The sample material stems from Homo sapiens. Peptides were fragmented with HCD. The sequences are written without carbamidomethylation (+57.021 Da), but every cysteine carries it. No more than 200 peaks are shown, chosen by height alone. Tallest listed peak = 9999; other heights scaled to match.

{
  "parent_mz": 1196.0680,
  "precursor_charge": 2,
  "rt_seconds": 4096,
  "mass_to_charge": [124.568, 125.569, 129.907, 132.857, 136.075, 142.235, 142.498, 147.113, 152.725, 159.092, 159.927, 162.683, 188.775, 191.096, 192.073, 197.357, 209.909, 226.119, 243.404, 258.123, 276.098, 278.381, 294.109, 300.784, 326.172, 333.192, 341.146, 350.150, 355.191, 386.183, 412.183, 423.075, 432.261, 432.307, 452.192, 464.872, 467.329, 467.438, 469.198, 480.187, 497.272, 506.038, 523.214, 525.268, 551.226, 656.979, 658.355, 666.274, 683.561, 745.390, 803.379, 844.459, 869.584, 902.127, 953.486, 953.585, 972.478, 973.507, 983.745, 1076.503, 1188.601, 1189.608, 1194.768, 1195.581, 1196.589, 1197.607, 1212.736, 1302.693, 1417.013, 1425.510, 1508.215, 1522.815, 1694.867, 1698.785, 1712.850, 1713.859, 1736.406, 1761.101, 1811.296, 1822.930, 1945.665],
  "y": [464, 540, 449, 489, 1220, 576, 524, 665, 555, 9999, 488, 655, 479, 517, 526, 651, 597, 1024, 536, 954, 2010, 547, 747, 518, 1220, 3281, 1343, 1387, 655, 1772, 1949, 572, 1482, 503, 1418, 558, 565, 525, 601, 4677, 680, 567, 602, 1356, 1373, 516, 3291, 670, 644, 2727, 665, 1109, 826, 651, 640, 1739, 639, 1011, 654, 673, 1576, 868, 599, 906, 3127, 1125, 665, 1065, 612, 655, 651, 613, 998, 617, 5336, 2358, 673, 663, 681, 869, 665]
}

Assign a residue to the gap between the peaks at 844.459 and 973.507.
Peak-to-peak difference 129.048; matches glutamate (E), residue mass 129.043.

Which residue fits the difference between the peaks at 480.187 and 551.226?
With a residue mass of 71.037, alanine (A) matches the gap of 71.039.

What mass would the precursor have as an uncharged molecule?
Evaluating 2 × (m/z − 1.00728) gives 2390.121 Da.

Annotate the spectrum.
y1+ = 147.113, y2+ = 333.192, y3+ = 432.261, y5+ = 658.355, y6+ = 745.390, y7+ = 844.459, y8+ = 973.507, y10+ = 1188.601, y15+ = 1712.850, b2+ = 294.109, b3+ = 480.187, b4+ = 551.226, b2-H2O+ = 276.098, a3+ = 452.192, int. QP = 226.119, int. WA = 258.123, int. PEV = 326.172, int. PQD = 341.146, int. YW = 350.150, int. WAQ = 386.183, int. PQDA = 412.183, int. PQDAL = 525.268, imm(Y) = 136.075, imm(W) = 159.092, y10+ 13C = 1189.608, y15+ 13C = 1713.859

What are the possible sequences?
[Carbamyl]-SYWAQPQDALSQEVSPEVWK
Reliability: 0.99

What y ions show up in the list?
y1, y2, y3, y5, y6, y7, y8, y10 and y15.